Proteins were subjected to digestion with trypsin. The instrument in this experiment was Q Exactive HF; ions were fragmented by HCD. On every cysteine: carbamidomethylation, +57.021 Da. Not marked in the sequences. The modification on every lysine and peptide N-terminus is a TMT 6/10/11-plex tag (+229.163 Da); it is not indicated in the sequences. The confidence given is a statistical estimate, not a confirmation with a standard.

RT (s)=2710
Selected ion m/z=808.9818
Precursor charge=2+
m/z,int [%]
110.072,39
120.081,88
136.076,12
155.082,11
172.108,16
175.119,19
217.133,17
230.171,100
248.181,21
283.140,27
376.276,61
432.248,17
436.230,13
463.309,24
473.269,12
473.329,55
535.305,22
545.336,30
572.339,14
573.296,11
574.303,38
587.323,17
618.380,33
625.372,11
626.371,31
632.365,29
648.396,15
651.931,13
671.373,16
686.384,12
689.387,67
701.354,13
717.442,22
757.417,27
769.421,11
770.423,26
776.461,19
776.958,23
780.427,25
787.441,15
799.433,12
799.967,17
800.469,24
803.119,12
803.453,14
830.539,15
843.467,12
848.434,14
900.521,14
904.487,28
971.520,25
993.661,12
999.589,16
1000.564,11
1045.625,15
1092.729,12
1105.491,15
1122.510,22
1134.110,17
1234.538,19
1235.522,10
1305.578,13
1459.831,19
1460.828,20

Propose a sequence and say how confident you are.
GWVNTLVGGQK
Match confidence: 99%

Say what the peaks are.
230.171 = whole tag, 376.276 = y1, 473.269 = b2, 572.339 = b3, 618.380 = y4, 686.384 = b4, 717.442 = y5, 769.421 = b5-H2O, 787.441 = b5, 799.967 = p-H2O(2+), 800.469 = p-NH3(2+), 830.539 = y6, 900.521 = b6, 999.589 = b7, 1045.625 = y8